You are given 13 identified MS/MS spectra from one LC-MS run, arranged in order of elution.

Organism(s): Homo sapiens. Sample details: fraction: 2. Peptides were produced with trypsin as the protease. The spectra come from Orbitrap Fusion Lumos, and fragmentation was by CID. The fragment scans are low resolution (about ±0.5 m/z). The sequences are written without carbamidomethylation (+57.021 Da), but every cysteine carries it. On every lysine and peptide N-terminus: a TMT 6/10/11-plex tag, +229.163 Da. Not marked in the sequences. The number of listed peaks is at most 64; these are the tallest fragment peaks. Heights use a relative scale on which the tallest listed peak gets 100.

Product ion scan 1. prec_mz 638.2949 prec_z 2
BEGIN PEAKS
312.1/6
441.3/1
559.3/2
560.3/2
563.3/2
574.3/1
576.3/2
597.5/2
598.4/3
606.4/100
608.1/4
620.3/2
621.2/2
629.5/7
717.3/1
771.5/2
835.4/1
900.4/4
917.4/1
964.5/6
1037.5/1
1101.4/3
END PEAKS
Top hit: EAEM(+15.99)EEHR (confidence 0.99)
PTMs: oxidation on M4
Species: Homo sapiens
Explained peaks:
precursor-H2O++	629.5
b(6)	964.5
y(2)	312.1
y(7)-NH3	900.4
b(7)	1101.4
b(3)	559.3
b(5)	835.4
y(3)	441.3

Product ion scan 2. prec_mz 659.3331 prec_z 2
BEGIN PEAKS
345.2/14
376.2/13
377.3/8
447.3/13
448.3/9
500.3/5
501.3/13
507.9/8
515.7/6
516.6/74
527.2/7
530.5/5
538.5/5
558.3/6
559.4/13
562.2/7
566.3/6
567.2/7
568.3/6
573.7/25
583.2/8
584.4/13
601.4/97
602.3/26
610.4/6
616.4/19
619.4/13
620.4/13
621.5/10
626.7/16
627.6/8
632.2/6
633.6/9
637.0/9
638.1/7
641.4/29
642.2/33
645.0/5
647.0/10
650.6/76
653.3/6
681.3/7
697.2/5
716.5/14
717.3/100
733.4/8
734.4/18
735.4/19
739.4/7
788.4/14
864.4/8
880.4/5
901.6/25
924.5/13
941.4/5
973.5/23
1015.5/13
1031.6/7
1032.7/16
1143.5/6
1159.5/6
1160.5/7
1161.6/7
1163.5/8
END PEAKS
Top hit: DQEDALNQR (confidence 0.99)
PTMs: only the fixed ones
Species: Homo sapiens
Explained peaks:
b(4)	717.3
y(5)	601.4
precursor-H2O++	650.6
b(3)	602.3
b(6)	901.6
y(8)	973.5
b(1)	345.2
b(5)	788.4
y(6)	716.5
b(3)-H2O or y(5)-NH3	584.4
b(7)	1015.5
b(8)	1143.5

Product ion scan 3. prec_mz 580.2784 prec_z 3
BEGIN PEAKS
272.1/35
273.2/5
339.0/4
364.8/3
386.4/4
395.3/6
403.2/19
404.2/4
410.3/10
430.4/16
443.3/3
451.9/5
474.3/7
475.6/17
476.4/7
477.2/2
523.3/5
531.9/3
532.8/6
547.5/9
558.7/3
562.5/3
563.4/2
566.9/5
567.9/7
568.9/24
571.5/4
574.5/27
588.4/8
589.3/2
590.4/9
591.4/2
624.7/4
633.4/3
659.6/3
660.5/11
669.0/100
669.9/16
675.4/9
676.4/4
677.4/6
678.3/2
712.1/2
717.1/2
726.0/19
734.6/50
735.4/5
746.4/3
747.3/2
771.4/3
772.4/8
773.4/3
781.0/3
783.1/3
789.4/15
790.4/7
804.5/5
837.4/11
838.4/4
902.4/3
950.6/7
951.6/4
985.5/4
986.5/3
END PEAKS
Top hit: SCISCLNSNAMPR (confidence 0.99)
PTMs: only the fixed ones
Species: Homo sapiens
Explained peaks:
b(10)++	669.0
b(11)++	734.6
y(2)	272.1
precursor-H2O+++	574.5
y(3)	403.2
b(6)++	475.6
y(7)	789.4
b(5)	837.4
y(6)	675.4
b(3)	590.4
y(7)-NH3	772.4
y(5)	588.4
b(6)	950.6
y(4)	474.3
y(7) 13C	790.4
y(7)++	395.3
b(4)	677.4
y(8)++	451.9
y(3) 13C	404.2
b(6) 13C	951.6
b(5) 13C	838.4
y(6) 13C	676.4
y(9)++	531.9
y(8)	902.4
y(7)-NH3 13C	773.4
b(9)++	633.4
y(5) 13C	589.3
b(4) 13C	678.3
b(3) 13C	591.4

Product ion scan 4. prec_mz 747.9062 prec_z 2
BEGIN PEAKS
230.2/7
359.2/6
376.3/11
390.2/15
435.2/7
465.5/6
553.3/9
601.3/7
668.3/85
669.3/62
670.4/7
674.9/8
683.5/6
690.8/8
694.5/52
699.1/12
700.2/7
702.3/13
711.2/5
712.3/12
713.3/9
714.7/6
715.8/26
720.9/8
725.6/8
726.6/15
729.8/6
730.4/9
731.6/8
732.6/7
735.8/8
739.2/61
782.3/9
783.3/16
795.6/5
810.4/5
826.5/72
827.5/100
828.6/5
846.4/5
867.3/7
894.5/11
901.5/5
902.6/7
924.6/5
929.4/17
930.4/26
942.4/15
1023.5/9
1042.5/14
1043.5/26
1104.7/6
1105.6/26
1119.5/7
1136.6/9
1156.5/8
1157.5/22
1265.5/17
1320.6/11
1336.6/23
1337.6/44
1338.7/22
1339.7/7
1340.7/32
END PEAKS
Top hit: EIENMCLK (confidence 0.90)
PTMs: only the fixed ones
Species: Homo sapiens
Explained peaks:
precursor-H2O++	739.2
y(1)	376.3
y(5)	894.5
y(7)	1136.6
y(6)	1023.5
b(3)	601.3
b(5)	846.4

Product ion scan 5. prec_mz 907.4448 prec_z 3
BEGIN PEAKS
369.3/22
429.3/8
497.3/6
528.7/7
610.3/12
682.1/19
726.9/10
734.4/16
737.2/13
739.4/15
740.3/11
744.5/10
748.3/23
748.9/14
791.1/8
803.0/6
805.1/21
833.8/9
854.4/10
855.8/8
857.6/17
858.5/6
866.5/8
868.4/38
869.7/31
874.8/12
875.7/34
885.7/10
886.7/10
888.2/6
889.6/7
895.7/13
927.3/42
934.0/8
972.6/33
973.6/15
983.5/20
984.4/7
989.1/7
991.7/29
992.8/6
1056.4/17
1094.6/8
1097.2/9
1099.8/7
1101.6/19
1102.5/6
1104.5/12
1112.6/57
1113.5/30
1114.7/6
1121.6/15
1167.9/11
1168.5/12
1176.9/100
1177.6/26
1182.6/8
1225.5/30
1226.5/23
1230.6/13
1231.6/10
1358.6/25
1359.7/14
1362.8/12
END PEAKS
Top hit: QAVSELDEEQHLEDEELQPPR (confidence 0.99)
PTMs: only the fixed ones
Species: Homo sapiens
Explained peaks:
b(18)++	1176.9
y(9) or b(17)++	1112.6
b(14)++	927.3
y(7)	868.4
b(7)	972.6
b(13)++	869.7
y(10)	1225.5
b(15)++	991.7
b(10)	1358.6
y(10) 13C	1226.5
b(11)++	748.3
y(3)	369.3
b(12)++	805.1
y(8)	983.5
y(11)++	682.1
b(8)	1101.6
b(16)++	1056.4
b(6)	857.6
y(6)	739.4
b(7) 13C	973.6
b(10) 13C	1359.7
b(9)	1230.6
y(14)++	874.8
y(5)	610.3
y(11)	1362.8
b(9) 13C	1231.6
b(5)	744.5
y(18)++	1097.2
y(9)-H2O	1094.6
b(2)	429.3
y(16)++	989.1
y(8) 13C	984.4
b(6) 13C	858.5
b(8) 13C	1102.5
y(4)	497.3

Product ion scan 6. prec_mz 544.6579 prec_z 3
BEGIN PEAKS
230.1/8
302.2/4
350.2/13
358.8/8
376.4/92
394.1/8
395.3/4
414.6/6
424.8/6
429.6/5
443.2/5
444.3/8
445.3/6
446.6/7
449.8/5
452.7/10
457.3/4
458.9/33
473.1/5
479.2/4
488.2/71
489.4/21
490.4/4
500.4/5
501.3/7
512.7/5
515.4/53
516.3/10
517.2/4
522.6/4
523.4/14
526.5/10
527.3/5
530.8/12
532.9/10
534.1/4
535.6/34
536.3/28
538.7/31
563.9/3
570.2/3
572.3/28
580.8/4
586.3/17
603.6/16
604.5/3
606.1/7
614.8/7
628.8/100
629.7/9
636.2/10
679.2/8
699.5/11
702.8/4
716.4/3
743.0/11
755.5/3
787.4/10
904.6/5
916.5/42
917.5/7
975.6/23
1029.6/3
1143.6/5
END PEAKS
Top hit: TVEDLELNIK (confidence 0.98)
PTMs: only the fixed ones
Species: Homo sapiens
Explained peaks:
b(9)++	628.8
y(1)	376.4
b(7)++	515.4
b(6)	916.5
b(6)++	458.9
precursor-H2O+++	538.7
b(8)++	572.3
y(2)	489.4
y(3)-NH3	586.3
y(3)	603.6
y(4)-NH3	699.5
b(5)	787.4
y(4)++	358.8
b(6) 13C	917.5
b(6)-H2O++	449.8
b(8)	1143.6
y(3)++	302.2
y(2) 13C	490.4
y(3) 13C	604.5
b(7)	1029.6
y(4)	716.4

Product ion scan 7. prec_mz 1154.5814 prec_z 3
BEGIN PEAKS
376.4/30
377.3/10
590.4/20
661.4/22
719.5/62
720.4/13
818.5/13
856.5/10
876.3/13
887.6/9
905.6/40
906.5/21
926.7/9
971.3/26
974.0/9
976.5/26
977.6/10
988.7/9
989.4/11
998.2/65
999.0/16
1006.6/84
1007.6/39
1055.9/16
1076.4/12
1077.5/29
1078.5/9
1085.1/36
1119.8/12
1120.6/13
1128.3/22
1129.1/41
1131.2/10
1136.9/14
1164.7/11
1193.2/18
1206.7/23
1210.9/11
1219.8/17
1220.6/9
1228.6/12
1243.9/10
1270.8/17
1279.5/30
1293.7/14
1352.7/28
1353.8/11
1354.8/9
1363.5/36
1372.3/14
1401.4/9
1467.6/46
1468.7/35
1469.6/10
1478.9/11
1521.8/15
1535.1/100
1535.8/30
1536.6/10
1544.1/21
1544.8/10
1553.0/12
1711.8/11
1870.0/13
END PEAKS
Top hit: QSTDPFATSSTDPFSAANNSSITSVETLK (confidence 0.99)
PTMs: only the fixed ones
Species: Homo sapiens
Explained peaks:
b(28)-H2O++	1535.1
y(7)	1006.6
y(17)++	998.2
y(4)	719.5
b(12)	1467.6
y(6)	905.6
y(7) 13C	1007.6
b(19)++	1085.1
b(12) 13C	1468.7
y(23)++ or b(23)++	1279.5
y(1)	376.4
b(8)	1077.5
b(11) or y(24)++	1352.7
b(7)	976.5
b(17)++	971.3
y(9)	1206.7
b(4)	661.4
b(28)++ or y(28)-H2O++	1544.1
y(6) 13C	906.5
y(3)	590.4
y(21)++	1193.2
b(22)-H2O++	1219.8
y(18)++	1055.9
y(12)	1521.8
b(25)++	1372.3
y(10)	1293.7
y(15)++	876.3
y(5)	818.5
y(4) 13C	720.4
b(16)	1870.0
b(22)++	1228.6
y(28)++	1553.0
y(8)	1119.8
b(9)	1164.7
b(14)	1711.8
b(7) 13C	977.6
b(14)++	856.5
y(1) 13C	377.3
y(22)++	1243.9
b(8) 13C	1078.5
y(7)-H2O	988.7
y(6)-H2O	887.6
y(25)++	1401.4

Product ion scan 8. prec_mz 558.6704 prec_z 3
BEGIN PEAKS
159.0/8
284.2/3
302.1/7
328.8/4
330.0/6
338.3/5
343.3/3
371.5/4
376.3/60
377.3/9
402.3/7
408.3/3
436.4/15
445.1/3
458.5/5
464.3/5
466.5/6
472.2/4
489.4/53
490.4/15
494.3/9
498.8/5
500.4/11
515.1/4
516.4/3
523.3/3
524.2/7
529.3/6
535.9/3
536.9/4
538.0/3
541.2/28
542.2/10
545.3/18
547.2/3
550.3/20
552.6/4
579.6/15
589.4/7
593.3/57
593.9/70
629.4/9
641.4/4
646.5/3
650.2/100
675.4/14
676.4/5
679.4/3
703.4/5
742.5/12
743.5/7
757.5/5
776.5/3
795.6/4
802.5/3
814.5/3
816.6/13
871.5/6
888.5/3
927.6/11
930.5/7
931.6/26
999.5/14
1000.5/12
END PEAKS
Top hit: GTAGLLEQWLK (confidence 0.99)
PTMs: only the fixed ones
Species: Homo sapiens
Explained peaks:
b(10)++	650.2
y(1)	376.3
b(9)++	593.3
y(2)	489.4
b(7)++	436.4
y(2) 13C	490.4
y(3)	675.4
b(8)	999.5
b(6)	742.5
b(8)++	500.4
b(5)	629.4
y(1) 13C	377.3
immonium W	159.0
y(4)++	402.3
b(6) 13C	743.5
b(7)	871.5
y(3) 13C	676.4
y(6)++	523.3
b(4)	516.4

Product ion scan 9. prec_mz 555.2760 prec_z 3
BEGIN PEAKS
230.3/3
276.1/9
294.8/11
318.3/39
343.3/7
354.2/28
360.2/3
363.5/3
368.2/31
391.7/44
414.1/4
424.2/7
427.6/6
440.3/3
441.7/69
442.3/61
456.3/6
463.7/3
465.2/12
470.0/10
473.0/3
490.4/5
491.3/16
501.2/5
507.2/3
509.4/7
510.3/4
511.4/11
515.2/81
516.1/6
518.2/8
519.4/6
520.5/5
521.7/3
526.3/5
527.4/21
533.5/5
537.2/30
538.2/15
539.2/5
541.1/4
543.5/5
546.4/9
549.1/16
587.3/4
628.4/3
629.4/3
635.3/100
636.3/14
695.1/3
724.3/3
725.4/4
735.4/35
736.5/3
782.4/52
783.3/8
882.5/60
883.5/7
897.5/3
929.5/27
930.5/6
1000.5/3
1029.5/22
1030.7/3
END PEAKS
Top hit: TCPFFFPFDTR (confidence 0.99)
PTMs: only the fixed ones
Species: Homo sapiens
Explained peaks:
y(5)	635.3
b(6)++	515.2
b(5)++	441.7
b(5)	882.5
y(6)	782.4
y(6)++	391.7
y(5)++	318.3
b(4)	735.4
b(4)++	368.2
y(7)	929.5
b(6)	1029.5
b(2)	491.3
y(4)	538.2
y(5) 13C	636.3
y(7)++	465.2
b(3)++	294.8
y(2)	276.1
y(6) 13C	783.3
b(5) 13C	883.5
y(7) 13C	930.5
y(4) 13C	539.2
y(9)++	587.3
b(6) 13C	1030.7

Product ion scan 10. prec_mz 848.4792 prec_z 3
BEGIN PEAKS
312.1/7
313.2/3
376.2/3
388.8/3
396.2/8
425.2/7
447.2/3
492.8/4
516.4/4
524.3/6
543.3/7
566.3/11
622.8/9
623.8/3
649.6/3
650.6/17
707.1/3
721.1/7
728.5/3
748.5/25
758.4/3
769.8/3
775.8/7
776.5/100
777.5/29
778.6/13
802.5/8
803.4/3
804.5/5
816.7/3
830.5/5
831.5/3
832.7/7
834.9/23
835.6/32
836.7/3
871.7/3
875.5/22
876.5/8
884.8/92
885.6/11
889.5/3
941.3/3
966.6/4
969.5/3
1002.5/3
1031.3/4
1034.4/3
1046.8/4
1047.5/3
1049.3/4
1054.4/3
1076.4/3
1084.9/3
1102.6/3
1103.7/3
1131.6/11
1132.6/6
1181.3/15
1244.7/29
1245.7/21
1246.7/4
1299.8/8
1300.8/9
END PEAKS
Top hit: VASESVSLELPVDIVPDSTK (confidence 0.90)
PTMs: only the fixed ones
Species: Homo sapiens
Explained peaks:
y(5)	776.5
b(15)++	884.8
y(5) 13C	777.5
b(10)	1244.7
b(14)++	834.9
y(6)	875.5
b(10) 13C	1245.7
y(10)++	650.6
b(9)++	566.3
b(9)	1131.6
b(10)++	622.8
y(6) 13C	876.5
b(6)	802.5
y(10)	1299.8
b(12)++	721.1
b(9) 13C	1132.6
y(11)++	707.1
b(8)	1002.5
y(1)	376.2
y(5)-H2O	758.4
y(14)++	871.7
b(6) 13C	803.4
y(5)++	388.8
b(7)	889.5

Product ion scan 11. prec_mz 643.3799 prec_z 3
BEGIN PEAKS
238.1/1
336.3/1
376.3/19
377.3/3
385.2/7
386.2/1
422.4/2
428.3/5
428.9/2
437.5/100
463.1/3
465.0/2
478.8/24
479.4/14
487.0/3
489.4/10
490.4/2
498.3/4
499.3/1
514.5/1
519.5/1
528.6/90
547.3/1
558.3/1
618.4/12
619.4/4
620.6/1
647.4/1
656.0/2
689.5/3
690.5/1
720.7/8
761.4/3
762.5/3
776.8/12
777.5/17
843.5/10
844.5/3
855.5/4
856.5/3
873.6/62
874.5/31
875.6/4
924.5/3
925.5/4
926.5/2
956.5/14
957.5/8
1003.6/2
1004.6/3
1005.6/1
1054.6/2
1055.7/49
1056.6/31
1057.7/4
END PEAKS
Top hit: WAALGDLVPSAELK (confidence 0.99)
PTMs: only the fixed ones
Species: Homo sapiens
Explained peaks:
y(6)++	437.5
b(8)++	528.6
y(6)	873.6
b(8)	1055.7
y(6) 13C	874.5
b(8) 13C	1056.6
b(7)++	478.8
y(1)	376.3
b(7)	956.5
y(3)	618.4
b(13)++	776.8
b(6)	843.5
y(2)	489.4
b(7) 13C	957.5
y(6)-H2O	855.5
y(3) 13C	619.4
b(6) 13C	844.5
y(7)++	487.0
y(4)	689.5
y(1) 13C	377.3
b(11)++	656.0
y(2) 13C	490.4
y(4) 13C	690.5
b(3)	558.3

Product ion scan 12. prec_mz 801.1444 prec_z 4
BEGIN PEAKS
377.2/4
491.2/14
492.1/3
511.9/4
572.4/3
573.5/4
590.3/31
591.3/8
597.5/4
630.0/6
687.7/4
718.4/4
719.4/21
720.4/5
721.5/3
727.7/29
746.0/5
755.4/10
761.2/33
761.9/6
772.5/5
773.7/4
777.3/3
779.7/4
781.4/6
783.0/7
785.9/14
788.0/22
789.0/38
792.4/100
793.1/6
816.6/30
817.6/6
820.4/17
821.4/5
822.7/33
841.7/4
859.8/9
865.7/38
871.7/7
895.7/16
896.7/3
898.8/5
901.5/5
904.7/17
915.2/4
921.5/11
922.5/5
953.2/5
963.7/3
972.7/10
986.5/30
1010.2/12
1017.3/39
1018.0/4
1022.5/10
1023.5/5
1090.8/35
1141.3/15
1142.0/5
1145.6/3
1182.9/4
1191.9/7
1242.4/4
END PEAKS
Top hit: NLDSLEEDLDFLRDQFTTTEVNMAR (confidence 0.99)
PTMs: only the fixed ones
Species: Homo sapiens
Explained peaks:
b(15)++	1017.3
b(16)++	1090.8
y(5)	590.3
y(6)	719.4
y(7)	820.4
b(13)++	895.7
b(17)++	1141.3
y(4)	491.2
y(8)	921.5
b(5)-NH3	755.4
y(9)	1022.5
y(16)++	972.7
y(5) 13C	591.3
b(18)++	1191.9
y(7) 13C	821.4
y(6) 13C	720.4
y(8) 13C	922.5
b(14)++	953.2
b(5)	772.5
b(6)	901.5
y(9) 13C	1023.5
y(15)++	915.2
y(14)++	841.7
y(3)	377.2
y(9)++	511.9
b(8)	1145.6
y(4) 13C	492.1

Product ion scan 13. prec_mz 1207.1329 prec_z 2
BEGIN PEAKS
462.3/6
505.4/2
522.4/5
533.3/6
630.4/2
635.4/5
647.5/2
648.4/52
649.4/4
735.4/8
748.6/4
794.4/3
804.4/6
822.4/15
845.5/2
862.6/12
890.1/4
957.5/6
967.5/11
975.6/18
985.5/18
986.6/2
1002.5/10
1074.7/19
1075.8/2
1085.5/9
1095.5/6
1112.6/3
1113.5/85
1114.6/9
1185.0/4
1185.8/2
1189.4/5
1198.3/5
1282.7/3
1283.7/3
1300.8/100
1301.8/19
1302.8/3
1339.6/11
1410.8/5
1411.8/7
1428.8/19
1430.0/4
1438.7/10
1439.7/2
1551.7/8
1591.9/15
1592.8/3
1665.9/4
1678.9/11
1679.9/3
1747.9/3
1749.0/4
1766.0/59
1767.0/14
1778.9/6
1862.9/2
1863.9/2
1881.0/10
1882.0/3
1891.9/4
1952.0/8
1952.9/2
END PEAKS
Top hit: TMADSSYQPEVLNILSFLR (confidence 0.99)
PTMs: only the fixed ones
Species: Homo sapiens
Explained peaks:
y(11)	1300.8
b(8)	1113.5
y(15)	1766.0
b(4)	648.4
y(9)	1074.7
y(12)	1428.8
y(11) 13C	1301.8
b(7)	985.5
y(8)	975.6
y(13)	1591.9
b(6)	822.4
y(15) 13C	1767.0
y(7)	862.6
y(14)	1678.9
b(10)	1339.6
b(7)-H2O	967.5
y(16)	1881.0
b(11)	1438.7
a(8)	1085.5
b(8) 13C	1114.6
b(5)	735.4
b(12)	1551.7
y(17)	1952.0
y(12)-NH3	1411.8
a(7)	957.5
b(3)	533.3
b(8)-H2O	1095.5
b(2)	462.3
b(14)	1778.9
b(6)-H2O	804.4
precursor-H2O++	1198.3
y(5)	635.4
y(4)	522.4
b(4) 13C	649.4
y(12) 13C	1430.0
b(15)	1891.9
b(13)	1665.9
y(6)	748.6
y(15)-NH3	1749.0
y(11)-NH3	1283.7
y(13) 13C	1592.8
y(15)-H2O	1747.9
y(16) 13C	1882.0
y(11)-H2O	1282.7
y(14) 13C	1679.9
a(6)	794.4
y(9) 13C	1075.8
y(7)-NH3	845.5
b(4)-H2O	630.4
b(7) 13C	986.6
y(17) 13C	1952.9
b(11) 13C	1439.7
y(16)-H2O	1862.9